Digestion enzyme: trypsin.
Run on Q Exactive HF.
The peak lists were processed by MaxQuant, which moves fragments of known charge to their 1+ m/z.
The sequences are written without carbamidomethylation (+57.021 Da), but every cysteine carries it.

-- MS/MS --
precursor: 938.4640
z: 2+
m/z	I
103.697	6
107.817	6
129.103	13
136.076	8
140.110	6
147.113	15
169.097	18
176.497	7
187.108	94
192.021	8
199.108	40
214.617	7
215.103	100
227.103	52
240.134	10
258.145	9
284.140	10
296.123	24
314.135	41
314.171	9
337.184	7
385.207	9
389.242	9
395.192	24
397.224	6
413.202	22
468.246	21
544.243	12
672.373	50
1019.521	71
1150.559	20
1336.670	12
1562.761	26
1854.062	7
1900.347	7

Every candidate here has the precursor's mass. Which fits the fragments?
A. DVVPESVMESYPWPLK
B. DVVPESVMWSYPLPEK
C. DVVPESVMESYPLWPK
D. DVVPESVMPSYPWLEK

(D)
Matched b and y ions by option: 7 for A, 7 for B, 7 for C and 9 for D.

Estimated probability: 99%
Fragment annotation: {"129.103": "y1-H2O+", "136.076": "imm Y", "147.113": "y1+", "187.108": "a2+", "199.108": "internal-PE-CO", "215.103": "b2+", "227.103": "internal-PE", "258.145": "y2-H2O+", "284.140": "internal-PW", "296.123": "internal-PES-H2O", "314.135": "internal-PES", "314.171": "b3+", "389.242": "y3+", "397.224": "internal-PWL", "413.202": "internal-VPES", "544.243": "internal-PESVM", "672.373": "y5+", "1019.521": "y8+", "1150.559": "y9+", "1336.670": "y11+", "1562.761": "y13+"}